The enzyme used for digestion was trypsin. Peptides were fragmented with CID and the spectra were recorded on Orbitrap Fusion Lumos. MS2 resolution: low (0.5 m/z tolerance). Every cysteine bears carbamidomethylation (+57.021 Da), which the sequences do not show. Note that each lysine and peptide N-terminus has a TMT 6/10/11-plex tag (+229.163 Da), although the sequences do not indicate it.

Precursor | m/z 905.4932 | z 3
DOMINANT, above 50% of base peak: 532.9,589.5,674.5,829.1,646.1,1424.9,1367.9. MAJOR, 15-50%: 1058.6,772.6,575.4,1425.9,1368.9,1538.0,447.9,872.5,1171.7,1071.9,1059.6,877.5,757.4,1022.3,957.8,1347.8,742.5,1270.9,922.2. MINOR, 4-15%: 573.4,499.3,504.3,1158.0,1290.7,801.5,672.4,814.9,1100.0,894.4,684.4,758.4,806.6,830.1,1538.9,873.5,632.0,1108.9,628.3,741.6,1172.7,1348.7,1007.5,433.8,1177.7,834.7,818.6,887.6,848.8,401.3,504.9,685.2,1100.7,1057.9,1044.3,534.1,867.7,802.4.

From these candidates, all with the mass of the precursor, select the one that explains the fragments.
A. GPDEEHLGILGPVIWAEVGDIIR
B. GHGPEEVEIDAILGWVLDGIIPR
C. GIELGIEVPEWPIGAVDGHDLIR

Answer: A
Matching the b and y ions to the spectrum gives 36 for A, 6 for B and 6 for C.

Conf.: very strong
Peaks accounted for:
  532.9 b8 2+
  589.5 b9 2+
  674.5 b11 2+
  829.1 b14 2+
  646.1 b10 2+
  1424.9 y13
  1367.9 y12
  1058.6 y9
  772.6 b13 2+
  1425.9 y13 isotope
  1368.9 y12 isotope
  1538.0 y14
  447.9 b6 2+
  872.5 y8
  1171.7 y10
  1071.9 b18 2+
  1059.6 y9 isotope
  757.4 b5
  1022.3 b17 2+
  957.8 b16 2+
  1347.8 b11
  1270.9 b22 2+ or y11
  922.2 b15 2+
  573.4 y5
  499.3 b3
  504.3 b7 2+
  1158.0 b20 2+
  1290.7 b10
  801.5 y7
  672.4 y6
  894.4 b6
  684.4 y12 2+
  758.4 b5 isotope
  1538.9 y14 isotope
  873.5 y8 isotope
  1108.9 y20 2+
  628.3 b4
  1172.7 y10 isotope
  1348.7 b11 isotope
  1007.5 b7
  1177.7 b9
  1044.3 y19 2+
  802.4 y7 isotope